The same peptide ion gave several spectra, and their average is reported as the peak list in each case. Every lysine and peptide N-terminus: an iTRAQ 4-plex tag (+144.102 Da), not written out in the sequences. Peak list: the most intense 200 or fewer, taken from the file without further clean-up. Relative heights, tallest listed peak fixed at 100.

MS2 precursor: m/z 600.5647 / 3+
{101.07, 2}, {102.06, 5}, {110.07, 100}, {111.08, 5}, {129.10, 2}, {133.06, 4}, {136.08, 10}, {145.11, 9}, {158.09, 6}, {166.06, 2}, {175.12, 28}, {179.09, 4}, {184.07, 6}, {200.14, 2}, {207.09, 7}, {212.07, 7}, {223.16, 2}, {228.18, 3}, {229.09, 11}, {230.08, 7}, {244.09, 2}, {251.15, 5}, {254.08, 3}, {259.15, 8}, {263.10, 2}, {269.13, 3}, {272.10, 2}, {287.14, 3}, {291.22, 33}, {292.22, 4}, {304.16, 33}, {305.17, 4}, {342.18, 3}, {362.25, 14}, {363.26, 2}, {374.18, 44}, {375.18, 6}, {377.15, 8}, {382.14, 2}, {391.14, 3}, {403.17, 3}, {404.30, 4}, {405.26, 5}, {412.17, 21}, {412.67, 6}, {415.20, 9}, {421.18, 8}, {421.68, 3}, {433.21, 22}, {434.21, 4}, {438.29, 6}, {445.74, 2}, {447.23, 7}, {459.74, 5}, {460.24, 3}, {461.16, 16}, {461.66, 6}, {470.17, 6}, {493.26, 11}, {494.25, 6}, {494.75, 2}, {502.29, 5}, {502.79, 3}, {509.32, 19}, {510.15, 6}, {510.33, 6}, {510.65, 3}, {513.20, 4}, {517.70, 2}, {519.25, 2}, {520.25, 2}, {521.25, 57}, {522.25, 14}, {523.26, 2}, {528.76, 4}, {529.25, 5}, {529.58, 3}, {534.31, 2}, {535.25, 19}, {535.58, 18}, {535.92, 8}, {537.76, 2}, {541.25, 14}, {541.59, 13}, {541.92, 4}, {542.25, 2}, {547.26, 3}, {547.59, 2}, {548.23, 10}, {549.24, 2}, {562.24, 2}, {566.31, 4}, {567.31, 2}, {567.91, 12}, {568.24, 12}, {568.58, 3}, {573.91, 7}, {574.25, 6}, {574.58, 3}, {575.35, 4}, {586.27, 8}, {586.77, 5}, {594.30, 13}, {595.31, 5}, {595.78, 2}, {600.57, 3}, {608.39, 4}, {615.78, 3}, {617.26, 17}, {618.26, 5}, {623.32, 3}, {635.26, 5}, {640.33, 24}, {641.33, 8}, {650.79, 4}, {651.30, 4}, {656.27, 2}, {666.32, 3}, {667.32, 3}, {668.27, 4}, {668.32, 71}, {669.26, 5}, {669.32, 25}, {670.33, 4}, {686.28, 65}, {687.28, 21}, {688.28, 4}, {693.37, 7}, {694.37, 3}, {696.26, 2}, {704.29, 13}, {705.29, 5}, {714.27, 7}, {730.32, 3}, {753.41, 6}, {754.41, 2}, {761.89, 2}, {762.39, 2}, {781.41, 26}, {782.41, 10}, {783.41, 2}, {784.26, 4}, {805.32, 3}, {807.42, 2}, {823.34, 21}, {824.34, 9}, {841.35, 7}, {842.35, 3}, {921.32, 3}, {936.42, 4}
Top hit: NDFFLHS[+79.9663]S[+79.9663]DEER - 99%
Calculated mass: 1798.6723 Da | Explained intensity: 52% | Residues whose order the peaks leave open: none
Marked peaks: imm E (102.06), imm H (110.07), imm H iso1 (111.08), tag ion (145.11), y1-NH3 (158.09), y1 (175.12), int. LH-CO (223.16), int. LH (251.15), b1 (259.15), int. DF (263.10), y2-NH3 (287.14), y2 (304.16), y2 iso1 (305.17), b2 (374.18), b2 iso1 (375.18), y3-H2O (415.20), y3 (433.21), y3 iso1 (434.21), b6^2+ (459.74), b6^2+ iso1 (460.24), y7-H3PO4^2+ (461.16), y7-H3PO4^2+ iso1 (461.66), a3 (493.26), b7-H3PO4^2+ (494.25), b7-H3PO4^2+ iso1 (494.75), y7^2+ (510.15), y7^2+ iso1 (510.65), y8-H3PO4^2+ (517.70), b3 (521.25), b3 iso1 (522.25), int. DFFL (523.26), y4 (548.23), y4 iso1 (549.24), prec-H3PO4^3+ (567.91), prec-H3PO4^3+ iso1 (568.24), prec-H3PO4^3+ iso2 (568.58), prec^3+ (600.57), y5-H3PO4 (617.26), y5-H3PO4 iso1 (618.26), b9-H3PO4^2+ (635.26), a4 (640.33), a4 iso1 (641.33), b4-NH3 (651.30), b4 (668.32), b4 iso1 (669.32), b4 iso2 (670.33), a5 (753.41), a5 iso1 (754.41), b5 (781.41), b5 iso1 (782.41), b5 iso2 (783.41), y6-H3PO4 (784.26), y7-H3PO4 (921.32)

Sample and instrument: The sample derives from Plasmodium falciparum. Precursor fragmentation: HCD.